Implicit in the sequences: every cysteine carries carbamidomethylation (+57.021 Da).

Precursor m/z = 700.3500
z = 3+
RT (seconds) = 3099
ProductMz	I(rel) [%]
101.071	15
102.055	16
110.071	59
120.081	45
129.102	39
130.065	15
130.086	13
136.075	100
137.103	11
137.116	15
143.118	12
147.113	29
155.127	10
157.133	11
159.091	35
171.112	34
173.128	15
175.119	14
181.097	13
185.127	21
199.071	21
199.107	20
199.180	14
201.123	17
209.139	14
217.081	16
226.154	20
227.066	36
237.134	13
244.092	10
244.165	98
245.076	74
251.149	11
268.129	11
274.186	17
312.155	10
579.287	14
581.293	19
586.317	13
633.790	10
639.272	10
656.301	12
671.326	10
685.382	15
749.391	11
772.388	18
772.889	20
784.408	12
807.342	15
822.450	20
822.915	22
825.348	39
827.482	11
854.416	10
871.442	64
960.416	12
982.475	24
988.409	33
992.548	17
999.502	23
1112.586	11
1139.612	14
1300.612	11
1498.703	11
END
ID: EDLPTSSETFGLHVENVPK
Confidence: highly likely
Runners-up: n/a
Mods: none
Formula: C92H143N23O33
Calculated mass: 2098.0219 Da
Precursor error: +3.0 ppm
Explained intensity: 56%
Protein match: PHD finger protein 20-like protein 1 (PHF20L1, A8MW92)
Protein positions: 231-249
Precursor neutral mass: 2098.028 Da
Annotation: 102.055 is a1; 110.071 is imm(H); 120.081 is imm(F); 129.102 is y1-H2O; 130.086 is y1-NH3; 143.118 is int(GL-CO); 147.113 is y1; 171.112 is int(GL); 181.097 is int(PT-H2O); 199.107 is int(PT); 209.139 is int(HV-CO); 217.081 is a2; 226.154 is y2-H2O; 227.066 is b2-H2O; 237.134 is int(HV); 244.092 is int(EN); 244.165 is y2; 245.076 is b2; 251.149 is int(LH); 581.293 is y16+++; 586.317 is y5; 685.382 is y6; 772.388 is y14++; 772.889 is y14++ 13C; 822.450 is y7; 822.915 is y15++; 871.442 is y16++; 960.416 is b9; 992.548 is y9; 1139.612 is y10

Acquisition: Taxonomy: Homo sapiens. Sample conditions: strain: HEK293; material: cells; extract: total proteome; method: SILAC labelling; fraction: 02. The proteins were cleaved with trypsin. Fragmented using HCD.